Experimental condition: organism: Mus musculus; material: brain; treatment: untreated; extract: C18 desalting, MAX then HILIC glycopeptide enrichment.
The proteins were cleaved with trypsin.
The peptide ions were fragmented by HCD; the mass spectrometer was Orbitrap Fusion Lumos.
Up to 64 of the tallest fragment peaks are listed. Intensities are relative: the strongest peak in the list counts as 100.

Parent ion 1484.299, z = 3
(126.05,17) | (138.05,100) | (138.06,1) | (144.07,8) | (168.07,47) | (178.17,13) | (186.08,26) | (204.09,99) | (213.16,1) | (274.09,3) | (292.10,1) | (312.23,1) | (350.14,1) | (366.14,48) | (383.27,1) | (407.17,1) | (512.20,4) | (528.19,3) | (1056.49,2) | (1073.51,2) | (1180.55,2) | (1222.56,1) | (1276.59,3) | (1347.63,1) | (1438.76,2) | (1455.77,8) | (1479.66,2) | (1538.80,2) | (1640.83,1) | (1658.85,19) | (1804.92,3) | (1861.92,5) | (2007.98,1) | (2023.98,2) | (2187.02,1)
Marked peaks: 1073.51 -> y(10), 213.16 -> b(2) +VL, 312.23 -> b(3) +V, 383.27 -> b(4) +A, 1056.49 -> y(10)-NH3, 138.05 -> ox HexNAc fragment, 144.07 -> ox HexNAc fragment, 168.07 -> ox HexNAc-2H2O, 186.08 -> ox HexNAc-H2O, 204.09 -> ox HexNAc, 274.09 -> ox NeuAc-H2O, 292.10 -> ox NeuAc, 366.14 -> ox HexHexNAc, 512.20 -> ox HexHexNAcFuc, 528.19 -> ox Hex2HexNAc, 1455.77 -> Y0, 1658.85 -> Y1, 1804.92 -> Y1+Fuc, 1861.92 -> Y2, 2007.98 -> Y2+Fuc, 2023.98 -> Y3
Hits: {"VLVAPPSEEAN(+2993.08)TTK at M+2": "90%"}
Elemental formula: C178H294N24O105
Cleavages seen: 3 of 13
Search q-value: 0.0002
Protein match: Excitatory amino acid transporter 2 (Slc1a2, P43006)
Position in protein: 195-208
Organism: Mus musculus
Precursor neutral mass: 4449.875 Da (M+2 peak)
Stretches of unproven order: V1-L2, P5-K14